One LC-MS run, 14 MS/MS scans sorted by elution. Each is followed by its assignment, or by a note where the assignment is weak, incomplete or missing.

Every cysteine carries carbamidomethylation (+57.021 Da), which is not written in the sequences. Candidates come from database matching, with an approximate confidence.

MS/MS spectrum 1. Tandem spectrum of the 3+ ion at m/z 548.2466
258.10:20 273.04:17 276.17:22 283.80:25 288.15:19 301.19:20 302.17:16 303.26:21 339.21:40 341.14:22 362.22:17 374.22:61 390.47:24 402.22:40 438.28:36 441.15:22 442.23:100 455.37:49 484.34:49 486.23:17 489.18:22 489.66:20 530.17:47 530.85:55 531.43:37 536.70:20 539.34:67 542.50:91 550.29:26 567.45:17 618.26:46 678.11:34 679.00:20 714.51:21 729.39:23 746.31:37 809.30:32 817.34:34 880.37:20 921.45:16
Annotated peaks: 303.26: y2 +QR, 374.22: y3 +A, 489.18: y4 +D, 618.26: y5 +E, 746.31: y6 +Q, 817.34: y7 +A, 714.51: y12(2+), 550.29: b5-NH3, 880.37: b8-NH3, 542.50: precursor-H2O(3+)
Assignment: QSVN[+0.9840]HQMAQEDAQR
P(correct): 95%
Modifications: deamidation on N4 | Error: +0.9 ppm | Precursor neutral mass: 1641.718 Da | Order not fixed by the main ion series: Q1-S2, V3-M7, Q13-R14

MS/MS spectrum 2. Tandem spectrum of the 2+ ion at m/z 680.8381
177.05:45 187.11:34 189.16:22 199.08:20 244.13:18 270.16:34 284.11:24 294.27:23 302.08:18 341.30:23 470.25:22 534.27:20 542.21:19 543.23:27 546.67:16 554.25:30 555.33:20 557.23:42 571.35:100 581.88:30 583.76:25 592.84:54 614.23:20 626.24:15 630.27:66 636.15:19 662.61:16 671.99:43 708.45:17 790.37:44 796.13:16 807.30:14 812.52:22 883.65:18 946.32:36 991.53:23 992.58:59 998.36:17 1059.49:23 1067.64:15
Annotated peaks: 177.05: y2 +SA, 636.15: y7, 790.37: y9 +PG, 946.32: y10 +R, 1059.49: y11 +L, 630.27: y13(2+) +SI, 189.16: b2 +TS, 302.08: b3 +I, 571.35: b5 +LR, 557.23: b11(2+), 592.84: b12(2+) +A, 284.11: b3-H2O, 554.25: b5-NH3, 708.45: b7-NH3, 671.99: precursor-H2O(2+)
Assignment: TSILRPGGSEDASA
P(correct): 99%
Modifications: none | Error: -1.0 ppm | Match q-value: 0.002 | Precursor neutral mass: 1359.662 Da | Order not fixed by the main ion series: P6-G7, G8-D11, S13-A14

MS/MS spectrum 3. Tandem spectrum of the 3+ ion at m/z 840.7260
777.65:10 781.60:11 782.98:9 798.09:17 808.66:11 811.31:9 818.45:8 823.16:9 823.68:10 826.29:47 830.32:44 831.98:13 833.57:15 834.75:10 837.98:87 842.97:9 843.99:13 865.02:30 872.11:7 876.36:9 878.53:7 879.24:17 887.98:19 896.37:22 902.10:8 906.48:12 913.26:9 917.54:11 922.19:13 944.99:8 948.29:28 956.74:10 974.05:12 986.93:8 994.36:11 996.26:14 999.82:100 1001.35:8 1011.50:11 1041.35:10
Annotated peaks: none
Assignment: no reliable match
Precursor neutral mass: 2519.156 Da

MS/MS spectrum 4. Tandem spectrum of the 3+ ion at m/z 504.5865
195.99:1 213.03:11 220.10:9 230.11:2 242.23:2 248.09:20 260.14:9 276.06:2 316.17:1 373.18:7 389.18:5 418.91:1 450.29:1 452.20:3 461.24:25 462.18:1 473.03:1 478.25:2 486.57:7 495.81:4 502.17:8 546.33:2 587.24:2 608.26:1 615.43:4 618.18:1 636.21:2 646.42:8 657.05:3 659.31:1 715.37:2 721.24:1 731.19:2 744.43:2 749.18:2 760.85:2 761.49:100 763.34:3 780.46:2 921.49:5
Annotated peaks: 276.06: y2 +TR, 761.49: y7, 452.20: y9(2+) +AA, 495.81: y10(2+) +S, 546.33: y11(2+) +T, 260.14: y5(2+) or b2-NH3
Assignment: EM[+15.9949]AATSAAIEAATTR picked at isotope +2
P(correct): 35%
Alternatives: DQHGVAASSLEELR (confidence 5%)
More than one sequence is compatible with the scan.
Precursor neutral mass: 1510.738 Da (M+2 peak)

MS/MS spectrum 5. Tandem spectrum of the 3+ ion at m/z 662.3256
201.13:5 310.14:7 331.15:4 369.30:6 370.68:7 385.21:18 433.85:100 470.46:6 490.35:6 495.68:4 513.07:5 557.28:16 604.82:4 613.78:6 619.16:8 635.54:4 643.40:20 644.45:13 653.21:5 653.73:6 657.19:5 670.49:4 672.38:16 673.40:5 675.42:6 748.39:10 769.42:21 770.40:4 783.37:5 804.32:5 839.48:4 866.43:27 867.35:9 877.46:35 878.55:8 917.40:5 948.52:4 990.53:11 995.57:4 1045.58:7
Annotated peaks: 369.30: y3 +PPR, 557.28: y5 +ST, 672.38: y6 +N[+0.9840], 769.42: y7 +P, 385.21: y7(2+), 866.43: y8 +P, 433.85: y8(2+), 995.57: y9 +E, 310.14: b5(2+), 748.39: b6 +E, 877.46: b7 +E, 990.53: b8 +I, 619.16: y11(2+) or b5, 673.40: y6 13C, 770.40: y7 13C, 867.35: y8 13C, 878.55: b7 13C
Assignment: RSFEVEEIEPPN[+0.9840]STPPR
P(correct): 90%
Modifications: deamidation on N12 | Error: +0.6 ppm | Precursor neutral mass: 1983.955 Da | Order not fixed by the main ion series: R1-V5, S13-T14, P15-R17

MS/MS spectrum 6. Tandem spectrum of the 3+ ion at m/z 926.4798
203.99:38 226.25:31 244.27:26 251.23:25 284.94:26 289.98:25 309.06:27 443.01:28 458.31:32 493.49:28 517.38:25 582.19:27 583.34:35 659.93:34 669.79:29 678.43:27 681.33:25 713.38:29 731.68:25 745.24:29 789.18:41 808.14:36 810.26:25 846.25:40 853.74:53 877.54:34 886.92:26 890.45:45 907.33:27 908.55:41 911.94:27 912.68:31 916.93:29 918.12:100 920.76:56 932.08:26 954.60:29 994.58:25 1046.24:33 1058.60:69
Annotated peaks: none
Assignment: no confident match
Precursor neutral mass: 2776.418 Da

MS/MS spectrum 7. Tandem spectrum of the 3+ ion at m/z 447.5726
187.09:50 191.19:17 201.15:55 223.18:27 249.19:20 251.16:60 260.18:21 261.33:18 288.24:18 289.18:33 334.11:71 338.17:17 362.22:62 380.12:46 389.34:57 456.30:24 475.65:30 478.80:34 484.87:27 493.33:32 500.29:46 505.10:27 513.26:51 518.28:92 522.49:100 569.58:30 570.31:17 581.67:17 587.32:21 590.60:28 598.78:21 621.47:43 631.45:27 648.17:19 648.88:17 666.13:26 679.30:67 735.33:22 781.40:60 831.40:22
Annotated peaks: none
Assignment: not identified
Precursor neutral mass: 1339.696 Da

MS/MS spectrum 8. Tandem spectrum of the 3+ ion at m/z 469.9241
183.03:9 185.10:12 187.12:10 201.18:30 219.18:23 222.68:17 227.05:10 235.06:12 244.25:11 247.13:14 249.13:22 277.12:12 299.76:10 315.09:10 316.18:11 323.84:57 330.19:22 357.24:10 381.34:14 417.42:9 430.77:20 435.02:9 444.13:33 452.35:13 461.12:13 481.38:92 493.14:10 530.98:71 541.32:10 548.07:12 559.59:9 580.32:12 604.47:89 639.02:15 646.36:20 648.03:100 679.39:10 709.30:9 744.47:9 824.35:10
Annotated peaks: 444.13: y3 +LRR, 222.68: y3(2+), 646.36: y5 +SN[+0.9840], 381.34: y6(2+) +D, 430.77: y7(2+) +V, 481.38: y8(2+) +T, 530.98: y9(2+) +V, 604.47: y10(2+) +F, 648.03: y11(2+) +S, 201.18: b2 +LS, 548.07: b5 +FVT, 541.32: y4-H2O, 183.03: b2-H2O, 330.19: b3-H2O, 323.84: y5(2+) or b6(2+)
Assignment: LSFVTVDSN[+0.9840]LRR
P(correct): 90%
Modifications: deamidation on N9 | Error: -0.9 ppm | Precursor neutral mass: 1406.750 Da | Order not fixed by the main ion series: S8-N9, L10-R12

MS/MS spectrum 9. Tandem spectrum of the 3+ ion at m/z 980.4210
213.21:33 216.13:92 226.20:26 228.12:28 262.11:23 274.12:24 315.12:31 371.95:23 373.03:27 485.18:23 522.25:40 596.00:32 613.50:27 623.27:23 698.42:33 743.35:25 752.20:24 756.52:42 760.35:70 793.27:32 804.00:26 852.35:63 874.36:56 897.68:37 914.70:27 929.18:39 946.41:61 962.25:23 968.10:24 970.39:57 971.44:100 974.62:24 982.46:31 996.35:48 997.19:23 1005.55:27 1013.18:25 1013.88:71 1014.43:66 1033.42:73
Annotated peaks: 262.11: y2 +DK, 522.25: y4 +EM, 623.27: y5 +T, 752.20: y6 +E, 970.39: y8 +SM, 1013.88: y17(2+), 216.13: b2 +SQ, 315.12: b3 +V, 756.52: b14(2+)
Assignment: SQVSEGPVEPSNWNQNSQSMETEMDK picked at isotope +1
P(correct): 85%
Modifications: none | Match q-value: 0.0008 | Precursor neutral mass: 2938.241 Da (M+1 peak) | Order not fixed by the main ion series: S1-Q2, S4-E9, P10-N14, Q15-Q18, S19-M20, E23-M24, D25-K26

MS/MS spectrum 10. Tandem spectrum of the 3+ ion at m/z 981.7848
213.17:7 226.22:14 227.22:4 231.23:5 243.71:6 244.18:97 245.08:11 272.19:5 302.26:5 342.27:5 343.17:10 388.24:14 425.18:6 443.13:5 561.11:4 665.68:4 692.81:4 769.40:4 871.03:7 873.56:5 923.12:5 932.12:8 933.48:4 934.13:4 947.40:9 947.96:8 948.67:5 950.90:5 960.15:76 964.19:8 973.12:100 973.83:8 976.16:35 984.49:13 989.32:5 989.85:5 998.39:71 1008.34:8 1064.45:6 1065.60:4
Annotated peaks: none
Assignment: not identified
Precursor neutral mass: 2942.333 Da

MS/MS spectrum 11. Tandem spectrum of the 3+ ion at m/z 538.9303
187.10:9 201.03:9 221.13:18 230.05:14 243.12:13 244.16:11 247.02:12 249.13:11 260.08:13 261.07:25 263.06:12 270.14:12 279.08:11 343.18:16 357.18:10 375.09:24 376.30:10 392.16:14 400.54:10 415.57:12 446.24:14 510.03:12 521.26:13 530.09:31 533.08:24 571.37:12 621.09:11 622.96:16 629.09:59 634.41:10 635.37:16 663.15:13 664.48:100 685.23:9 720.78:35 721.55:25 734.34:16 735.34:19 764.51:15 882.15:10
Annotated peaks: 261.07: y2 +NK, 375.09: y3 +N, 260.08: y5(2+) +SG, 685.23: y12(2+), 243.12: b3 +QGG, 521.26: b5 +MF, 634.41: b6 +L, 735.34: b7 +T, 446.24: b8(2+) +R, 357.18: y3-H2O or b4-NH3
Assignment: QGGMFLTRAMSGNNK picked at isotope +3
P(correct): 60%
Precursor neutral mass: 1613.769 Da (M+3 peak)

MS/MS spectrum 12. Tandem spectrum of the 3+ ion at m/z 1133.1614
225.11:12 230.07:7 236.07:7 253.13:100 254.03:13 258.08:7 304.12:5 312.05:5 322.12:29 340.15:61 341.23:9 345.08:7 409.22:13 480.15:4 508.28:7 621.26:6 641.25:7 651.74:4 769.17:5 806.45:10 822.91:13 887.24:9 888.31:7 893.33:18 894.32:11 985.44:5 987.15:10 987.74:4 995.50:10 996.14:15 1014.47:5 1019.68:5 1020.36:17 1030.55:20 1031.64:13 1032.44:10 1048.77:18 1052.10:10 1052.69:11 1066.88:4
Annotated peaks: 409.22: y3 +FSR, 508.28: y4 +V, 621.26: y5 +L, 806.45: y7 +AN, 1030.55: y9 +HS, 822.91: y14(2+), 887.24: y15(2+) +E, 995.50: y17(2+) +SE, 1052.10: y18(2+) +L, 1048.77: y26(3+), 253.13: b2 +DH, 340.15: b3 +S, 1066.88: b17(2+), 322.12: b3-H2O, 225.11: a2, 312.05: a3, 1031.64: y9 13C
Assignment: DHSPCYGYQWLSEEHQDAYHSANLVFSR picked at isotope +1
P(correct): 85%
Modifications: only the fixed ones | Precursor neutral mass: 3396.462 Da (M+1 peak) | Order not fixed by the main ion series: D1-H2, P4-W10, S12-E13, H15-D17, A18-Y19, H20-S21, A22-N23, F26-R28

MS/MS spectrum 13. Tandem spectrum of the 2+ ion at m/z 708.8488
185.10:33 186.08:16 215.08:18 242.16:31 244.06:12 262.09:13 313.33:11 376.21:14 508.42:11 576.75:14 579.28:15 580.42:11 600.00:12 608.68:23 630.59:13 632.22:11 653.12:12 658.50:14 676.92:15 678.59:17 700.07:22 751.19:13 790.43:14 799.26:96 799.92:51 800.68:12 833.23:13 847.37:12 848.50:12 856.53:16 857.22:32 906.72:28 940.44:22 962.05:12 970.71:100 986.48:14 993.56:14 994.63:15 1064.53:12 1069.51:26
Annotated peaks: 262.09: y2 +DK, 508.42: y4 +FV, 579.28: y5 +A, 678.59: y6 +V, 244.06: y2-H2O
Assignment: TVM[+15.9949]ENFVAFVDK picked at isotope +1
P(correct): 75%
Precursor neutral mass: 1415.683 Da (M+1 peak)

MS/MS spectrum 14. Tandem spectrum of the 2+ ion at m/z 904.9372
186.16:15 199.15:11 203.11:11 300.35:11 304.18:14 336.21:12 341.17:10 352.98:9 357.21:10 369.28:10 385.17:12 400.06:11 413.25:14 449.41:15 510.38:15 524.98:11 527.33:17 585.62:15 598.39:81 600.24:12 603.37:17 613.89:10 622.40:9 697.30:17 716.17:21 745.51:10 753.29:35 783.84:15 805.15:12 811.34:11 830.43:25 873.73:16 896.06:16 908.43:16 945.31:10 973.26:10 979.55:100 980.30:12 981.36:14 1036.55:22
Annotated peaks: 598.39: y5, 697.30: y6 +V, 811.34: y7 +N, 979.55: y9 +PA, 753.29: y14(2+), 203.11: b2 +SD, 304.18: b3 +T, 603.37: b6 +PAM, 830.43: b8 +LN, 896.06: precursor-H2O(2+)
Assignment: SDTPAMLNPANVPTHLM
P(correct): 99%
Modifications: none | Error: +0.1 ppm | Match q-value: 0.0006 | Precursor neutral mass: 1807.860 Da | Order not fixed by the main ion series: S1-D2, P4-M6, L7-N8, P9-A10, P13-M17

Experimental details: The sample comes from Mus musculus. The study asks which proteins the TP53 target E3 ubiquitin ligase RNF144B controls during suppression of transformation. Oncogene-expressing (E1A and HRas G12V) mouse embryonic fibroblasts carrying a control shRNA against Renilla luciferase or an shRNA against Rnf144b were compared by label-free steady-state proteomics in three biological replicates each. GFP-sorted MEFs lysed in 6 M urea/200 mM ammonium bicarbonate, sonicated, digested with trypsin and Lys-C; 2 µg analysed label-free by LC-MS/MS with a 90 min gradient on an Orbitrap Eclipse; Proteome Discoverer/Mascot search. Sample conditions: material: oncogene-expressing (E1A, HRas G12V) mouse embryonic fibroblasts; genotype: Rnf144b knockdown (shRNA); medium: DMEM with 10% FBS. The digest was prepared with trypsin. The instrument was Orbitrap Eclipse, and the fragmentation method was HCD. Fragments were measured at unit resolution, so match them within 0.5 m/z.